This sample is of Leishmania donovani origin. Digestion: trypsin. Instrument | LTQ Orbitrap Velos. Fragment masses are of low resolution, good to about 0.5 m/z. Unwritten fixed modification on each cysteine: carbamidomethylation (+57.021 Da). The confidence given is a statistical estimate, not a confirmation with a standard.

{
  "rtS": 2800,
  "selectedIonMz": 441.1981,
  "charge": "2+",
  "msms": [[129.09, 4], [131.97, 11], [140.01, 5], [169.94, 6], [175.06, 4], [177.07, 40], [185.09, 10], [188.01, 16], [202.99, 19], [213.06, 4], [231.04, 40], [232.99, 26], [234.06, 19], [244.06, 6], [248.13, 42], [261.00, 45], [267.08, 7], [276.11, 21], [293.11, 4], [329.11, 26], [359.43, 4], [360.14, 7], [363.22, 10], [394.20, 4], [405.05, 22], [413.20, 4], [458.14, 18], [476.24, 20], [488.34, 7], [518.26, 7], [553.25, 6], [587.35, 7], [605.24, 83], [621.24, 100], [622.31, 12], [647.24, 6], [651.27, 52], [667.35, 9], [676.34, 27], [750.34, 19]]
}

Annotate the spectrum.
y1+ (175.06), a2+ (232.99), b2+ (261.00), y3+ (329.11), y4+ (458.14), b4+ (553.25), y5+ (621.24), y5+ 13C (622.31), y6+ (750.34)

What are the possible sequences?
MEYEGPR
Probability: 99%

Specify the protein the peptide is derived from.
Thioredoxin family protein (CGC20_19865, A0A504XLI3), residues 793 to 799; the same sequence is also encoded elsewhere (other genes: 2).

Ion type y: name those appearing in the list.
y1, y3, y4, y5 and y6.